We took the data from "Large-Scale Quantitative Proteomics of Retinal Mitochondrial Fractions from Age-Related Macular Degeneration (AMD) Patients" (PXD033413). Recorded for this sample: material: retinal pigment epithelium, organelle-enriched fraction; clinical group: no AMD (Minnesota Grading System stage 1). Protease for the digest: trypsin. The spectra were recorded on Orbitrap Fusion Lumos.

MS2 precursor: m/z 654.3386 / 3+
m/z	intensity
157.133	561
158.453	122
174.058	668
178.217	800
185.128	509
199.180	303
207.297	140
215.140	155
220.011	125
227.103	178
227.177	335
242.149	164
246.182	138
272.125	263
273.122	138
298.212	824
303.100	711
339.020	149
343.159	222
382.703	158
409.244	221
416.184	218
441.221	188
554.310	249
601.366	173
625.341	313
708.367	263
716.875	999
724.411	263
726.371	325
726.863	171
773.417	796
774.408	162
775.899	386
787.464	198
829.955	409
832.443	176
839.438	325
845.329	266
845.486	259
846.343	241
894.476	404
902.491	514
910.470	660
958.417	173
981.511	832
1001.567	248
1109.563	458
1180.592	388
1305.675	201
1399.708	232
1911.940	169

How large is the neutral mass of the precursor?
Neutral mass = 3 × (m/z − 1.00728) = 1959.994 Da.

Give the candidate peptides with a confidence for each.
(+42.01)-MELIQDTSRPPLEYVK
Confidence in the match: 99%
Close rivals: none close

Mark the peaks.
174.058: b1, 246.182: y2, 303.100: b2, 409.244: y3, 416.184: b3, 708.367: y12-NH3²⁺, 716.875: y12²⁺, 773.417: y13²⁺, 829.955: y14²⁺, 845.486: y7, 894.476: y15²⁺, 1001.567: y8
Further peaks fit a co-eluting peptide: ALLLVGDVAQAADVAIEHR (3+), giving 185.128: b2, 298.212: b3, 441.221: y3, 625.341: y5, 724.411: y6, 839.438: y7, 910.470: y8, 981.511: y9, 1109.563: y10